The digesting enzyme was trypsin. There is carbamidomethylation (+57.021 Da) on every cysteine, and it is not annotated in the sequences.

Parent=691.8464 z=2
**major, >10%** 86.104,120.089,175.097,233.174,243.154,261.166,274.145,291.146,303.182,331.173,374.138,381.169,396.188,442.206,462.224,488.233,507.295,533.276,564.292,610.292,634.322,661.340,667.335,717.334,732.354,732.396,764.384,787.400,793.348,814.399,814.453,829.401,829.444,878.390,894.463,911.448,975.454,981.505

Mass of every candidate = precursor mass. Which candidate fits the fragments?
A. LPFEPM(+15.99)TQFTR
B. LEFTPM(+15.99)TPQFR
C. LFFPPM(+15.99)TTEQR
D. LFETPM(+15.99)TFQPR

Candidate C: LFFPPM(+15.99)TTEQR. Matched b and y fragment ions: 0 for A, 0 for B, 7 for C and 1 for D.

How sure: 0.99
Interpreted peaks:
233.174: a2
975.454: y8
488.233: y8²⁺
533.276: y4
243.154: b2-H2O
261.166: b2
303.182: y2
634.322: y5
878.390: y7